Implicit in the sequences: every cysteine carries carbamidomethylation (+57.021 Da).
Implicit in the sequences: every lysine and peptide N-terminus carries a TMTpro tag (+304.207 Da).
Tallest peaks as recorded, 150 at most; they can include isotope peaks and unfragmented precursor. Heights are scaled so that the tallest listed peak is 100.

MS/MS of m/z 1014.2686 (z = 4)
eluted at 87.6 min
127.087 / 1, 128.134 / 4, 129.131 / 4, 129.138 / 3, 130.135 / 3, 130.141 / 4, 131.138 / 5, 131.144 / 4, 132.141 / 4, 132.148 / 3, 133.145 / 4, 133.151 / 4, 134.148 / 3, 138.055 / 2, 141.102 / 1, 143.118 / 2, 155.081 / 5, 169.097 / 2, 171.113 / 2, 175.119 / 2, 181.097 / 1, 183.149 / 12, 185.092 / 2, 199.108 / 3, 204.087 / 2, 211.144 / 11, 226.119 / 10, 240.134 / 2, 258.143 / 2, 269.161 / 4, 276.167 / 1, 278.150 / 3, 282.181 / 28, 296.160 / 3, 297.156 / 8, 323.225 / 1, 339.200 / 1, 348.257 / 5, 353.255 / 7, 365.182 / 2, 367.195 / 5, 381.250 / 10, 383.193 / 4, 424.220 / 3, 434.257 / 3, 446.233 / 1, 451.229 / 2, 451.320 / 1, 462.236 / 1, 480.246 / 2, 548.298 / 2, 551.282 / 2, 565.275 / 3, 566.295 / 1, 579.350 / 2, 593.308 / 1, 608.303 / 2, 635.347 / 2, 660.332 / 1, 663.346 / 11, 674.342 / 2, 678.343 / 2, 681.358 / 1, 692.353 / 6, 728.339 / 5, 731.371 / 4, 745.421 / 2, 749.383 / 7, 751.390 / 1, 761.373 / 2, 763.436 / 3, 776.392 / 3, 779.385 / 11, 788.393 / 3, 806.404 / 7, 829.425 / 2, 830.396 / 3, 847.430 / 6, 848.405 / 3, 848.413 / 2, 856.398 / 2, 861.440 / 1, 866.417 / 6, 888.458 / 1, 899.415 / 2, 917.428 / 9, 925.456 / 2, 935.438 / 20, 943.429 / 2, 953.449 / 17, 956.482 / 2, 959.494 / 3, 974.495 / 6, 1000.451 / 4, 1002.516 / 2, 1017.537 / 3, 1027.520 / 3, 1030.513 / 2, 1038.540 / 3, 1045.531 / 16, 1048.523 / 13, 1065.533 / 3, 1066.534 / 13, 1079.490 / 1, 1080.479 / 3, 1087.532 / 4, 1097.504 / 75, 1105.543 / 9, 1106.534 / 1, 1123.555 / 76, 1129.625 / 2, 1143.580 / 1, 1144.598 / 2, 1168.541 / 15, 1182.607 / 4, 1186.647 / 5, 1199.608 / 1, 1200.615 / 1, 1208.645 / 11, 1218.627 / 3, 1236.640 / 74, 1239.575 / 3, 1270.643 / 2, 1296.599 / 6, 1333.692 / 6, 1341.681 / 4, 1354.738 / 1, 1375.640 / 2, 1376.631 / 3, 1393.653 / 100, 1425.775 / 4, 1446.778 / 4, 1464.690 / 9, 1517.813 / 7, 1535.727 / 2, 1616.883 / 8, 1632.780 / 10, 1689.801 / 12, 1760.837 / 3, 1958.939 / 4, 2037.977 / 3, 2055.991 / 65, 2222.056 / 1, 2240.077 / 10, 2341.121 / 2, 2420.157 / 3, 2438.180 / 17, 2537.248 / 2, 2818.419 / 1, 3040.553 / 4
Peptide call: ENSGSSSIGIPIAVPTPSPPTAGPAAPGAAPGSQYGTMTR (99%)
Modified residues: only the fixed ones; Formula: C169[13C]7H282N46[15N]2O59S; Theoretical neutral mass: 4053.0438 Da; Error: +0.4 ppm; Matched intensity: 82%; Bonds covered: 34 of 39; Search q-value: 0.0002; From protein: Abl interactor 1 (Abi1, Q9QZM5); Residues: 245-284; Observed mass: 4053.045 Da; Order taken from the database: S3-G4, P17-S18, P20-T21, G36-M38
Explained peaks:
internal GP-28 127.087
tag reporter 128.134
tag reporter 129.131
tag reporter 129.138
tag reporter 130.135
tag reporter 130.141
tag reporter 131.138
tag reporter 131.144
tag reporter 132.141
tag reporter 132.148
tag reporter 133.145
tag reporter 133.151
tag reporter 134.148
internal PA-28 141.102
internal IG-28 143.118
internal GP 155.081
internal PA 169.097
internal IG 171.113
y1 175.119
internal PT-18 181.097
internal IP-28 183.149
internal PS 185.092
internal PT 199.108
internal IP 211.144
internal AGP 226.119
internal PAA 240.134
internal SIG 258.143
y2 276.167
internal PTP-18 278.150
internal PIA 282.181
internal PTP 296.160
internal AGPA 297.156
internal PPTA 367.195
internal IGIP 381.250
internal PTPS 383.193
internal PPTAG 424.220
b1 434.257
internal PGAAPG 451.229
internal PTPSP 480.246
b2 548.298
internal PSPPTA 551.282
y5 565.275
internal PIAVPT 579.350
b4-18 674.342
b4 692.353
y6 728.339
a5 751.390
b5-18 761.373
b5 779.385
b6-18 848.405
y7 856.398
b6 866.417
a7 925.456
b7-18 935.438
y8 943.429
b7 953.449
y9 1000.451
a8 1038.540
b8-18 1048.523
b8 1066.534
y10-18 1079.490
y10-17 1080.479
y10 1097.504
b9-18 1105.543
b9 1123.555
y11 1168.541
a10 1208.645
b10-18 1218.627
b10 1236.640
y12 1239.575
y13 1296.599
b11 1333.692
y14-18 1375.640
y14-17 1376.631
y14 1393.653
b12 1446.778
y15 1464.690
b13 1517.813
y16 1535.727
b14 1616.883
y17 1632.780
y18 1689.801
y19 1760.837
y21 1958.939
y22-18 2037.977
y22 2055.991
y24-18 2222.056
y24 2240.077
y25 2341.121
y26-18 2420.157
y26 2438.180
y27 2537.248
y30 2818.419

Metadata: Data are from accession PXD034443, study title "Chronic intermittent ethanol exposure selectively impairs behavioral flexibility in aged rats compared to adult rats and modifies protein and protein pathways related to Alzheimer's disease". Taxon: Rattus norvegicus. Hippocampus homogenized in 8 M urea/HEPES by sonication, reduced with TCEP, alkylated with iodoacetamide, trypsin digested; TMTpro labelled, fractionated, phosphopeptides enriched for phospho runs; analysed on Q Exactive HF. Sample details: material: hippocampus; time: aged (70 weeks old at start); tmt mix: ethanol gavage and water gavage rats; fraction: 4. The digest was prepared with trypsin. MS used: Q Exactive HF.